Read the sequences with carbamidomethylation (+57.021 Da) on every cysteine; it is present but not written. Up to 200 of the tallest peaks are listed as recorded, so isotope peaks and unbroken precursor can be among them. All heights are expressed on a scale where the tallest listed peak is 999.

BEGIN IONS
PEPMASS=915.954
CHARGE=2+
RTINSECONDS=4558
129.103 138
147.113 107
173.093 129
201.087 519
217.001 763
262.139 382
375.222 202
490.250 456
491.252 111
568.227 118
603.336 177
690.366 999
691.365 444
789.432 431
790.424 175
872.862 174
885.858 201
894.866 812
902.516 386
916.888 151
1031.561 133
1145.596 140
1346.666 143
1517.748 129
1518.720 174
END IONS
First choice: EAIGNNSNELVSLDLDK
Confidence in the match: 0.99
PTMs: none
Calculated monoisotopic mass: 1829.9007 Da
Share of listed intensity explained: 66%
Cleavages seen: 13 of 16
Organism: Streptococcus mutans
Fragment matches: 129.10 y1-H2O, 147.11 y1, 173.09 a2, 201.09 b2, 262.14 y2, 375.22 y3, 490.25 y4, 491.25 y4 isotope, 603.34 y5, 690.37 y6, 691.37 y6 isotope, 789.43 y7, 902.52 y8, 1031.56 y9, 1145.60 y10, 1346.67 y12, 1517.75 y14

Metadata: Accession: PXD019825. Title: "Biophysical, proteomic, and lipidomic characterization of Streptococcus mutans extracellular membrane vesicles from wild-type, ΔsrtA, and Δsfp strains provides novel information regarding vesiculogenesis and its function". Species sampled: Streptococcus mutans serotype C. Conditions of this sample: material: cytoplasmic membrane; medium: Terleckyj defined medium; genotype: sfp deletion. Peptides were generated by digestion with trypsin. Which instrument? Q Exactive HF.